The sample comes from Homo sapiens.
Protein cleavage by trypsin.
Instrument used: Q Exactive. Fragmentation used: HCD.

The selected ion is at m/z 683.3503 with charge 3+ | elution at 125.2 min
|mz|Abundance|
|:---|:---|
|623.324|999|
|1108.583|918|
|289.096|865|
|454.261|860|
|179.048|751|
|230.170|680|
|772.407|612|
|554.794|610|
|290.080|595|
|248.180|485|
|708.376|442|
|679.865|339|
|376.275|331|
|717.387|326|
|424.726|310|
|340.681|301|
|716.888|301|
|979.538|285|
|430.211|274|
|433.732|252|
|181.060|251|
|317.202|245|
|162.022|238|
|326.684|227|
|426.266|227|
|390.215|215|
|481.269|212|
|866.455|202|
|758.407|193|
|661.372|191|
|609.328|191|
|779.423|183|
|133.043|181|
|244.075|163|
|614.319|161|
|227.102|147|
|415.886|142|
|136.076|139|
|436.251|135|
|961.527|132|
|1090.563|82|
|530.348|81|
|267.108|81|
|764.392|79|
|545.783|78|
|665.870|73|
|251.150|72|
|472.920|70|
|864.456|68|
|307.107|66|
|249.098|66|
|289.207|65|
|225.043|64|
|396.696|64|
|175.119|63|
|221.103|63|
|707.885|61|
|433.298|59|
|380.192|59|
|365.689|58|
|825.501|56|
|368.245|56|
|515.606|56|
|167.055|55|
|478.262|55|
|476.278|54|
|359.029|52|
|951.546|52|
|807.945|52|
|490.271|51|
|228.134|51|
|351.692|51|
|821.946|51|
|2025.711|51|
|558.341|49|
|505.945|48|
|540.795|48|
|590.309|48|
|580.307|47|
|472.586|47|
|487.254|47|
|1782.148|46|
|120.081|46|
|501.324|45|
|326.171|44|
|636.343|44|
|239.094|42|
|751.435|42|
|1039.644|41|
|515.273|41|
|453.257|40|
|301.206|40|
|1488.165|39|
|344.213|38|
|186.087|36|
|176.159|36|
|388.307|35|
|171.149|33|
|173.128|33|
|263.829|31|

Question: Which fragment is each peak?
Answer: 179.048: y1 +C[Carbamidomethyl] | 307.107: y2 +Q | 317.202: b1 +[TMT6plex]-S | 454.261: b2 +H | 340.681: b4++ +PE | 779.423: b5 +V | 390.215: b5++ | 866.455: b6 +S | 433.732: b6++ | 979.538: b7 +I | 490.271: b7++ | 1108.583: b8 +E | 554.794: b8++ | 623.324: b9++ +H | 679.865: b10++ +L | 708.376: b11++ +G | 772.407: b12++ +Q | 821.946: b13++ +V | 289.096: y2-H2O | 290.080: y2-NH3 | 436.251: b2-H2O | 424.726: b6-H2O++ | 961.527: b7-H2O | 481.269: b7-H2O++ | 1090.563: b8-H2O | 545.783: b8-H2O++ | 614.319: b9-H2O++ | 289.207: a1 | 426.266: a2 | 951.546: a7 | 186.087: int(GQ) | 227.102: int(PE) | 228.134: int(QV) | 249.098: int(EH-H2O) | 251.150: int(HL) | 267.108: int(EH) | 326.171: int(PEV) | 380.192: int(IEH) | 133.043: imm(C(cam)) | 230.170: cleaved tag

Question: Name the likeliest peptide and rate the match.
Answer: [TMT6plex]-SHPEVSIEHLGQVVQC[Carbamidomethyl] (99%)

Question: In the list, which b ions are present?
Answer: b1, b2, b4, b5, b6, b7, b8, b9, b10, b11, b12 and b13.

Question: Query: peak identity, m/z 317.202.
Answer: That's b1 at m/z 317.202, in other words the first residue (S), charge 1+.

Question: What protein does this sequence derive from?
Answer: Mucin-5AC (MUC5AC, P98088), residues 1796 to 1811.

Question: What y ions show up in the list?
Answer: y1 and y2.